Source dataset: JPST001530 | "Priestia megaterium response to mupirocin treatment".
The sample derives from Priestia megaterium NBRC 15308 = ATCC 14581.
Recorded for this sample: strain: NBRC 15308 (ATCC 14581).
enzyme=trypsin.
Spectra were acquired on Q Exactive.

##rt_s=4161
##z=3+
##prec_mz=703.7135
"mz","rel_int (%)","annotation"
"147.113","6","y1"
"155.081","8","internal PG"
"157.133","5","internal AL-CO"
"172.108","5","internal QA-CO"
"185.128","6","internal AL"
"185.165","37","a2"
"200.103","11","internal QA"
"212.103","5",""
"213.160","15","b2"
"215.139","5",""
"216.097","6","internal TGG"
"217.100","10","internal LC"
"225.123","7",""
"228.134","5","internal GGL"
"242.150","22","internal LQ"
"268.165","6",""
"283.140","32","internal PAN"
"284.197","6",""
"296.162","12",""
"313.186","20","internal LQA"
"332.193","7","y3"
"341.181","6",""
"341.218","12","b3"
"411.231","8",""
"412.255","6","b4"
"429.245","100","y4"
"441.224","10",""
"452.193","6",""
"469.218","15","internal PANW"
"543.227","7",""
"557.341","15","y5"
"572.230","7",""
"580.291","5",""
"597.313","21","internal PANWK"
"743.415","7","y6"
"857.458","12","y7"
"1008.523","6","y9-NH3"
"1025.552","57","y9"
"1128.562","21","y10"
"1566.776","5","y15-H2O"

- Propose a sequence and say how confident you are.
  VLQALQTGGLCPANWKPGQK (confidence 0.99)

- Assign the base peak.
  m/z: 429.245 | Ion: y4 | Description: the last 4 residues (PGQK), charge 1+

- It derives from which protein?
  Uncharacterized protein (BG04_3278, A0A0B6AWK0), residues 159 to 178.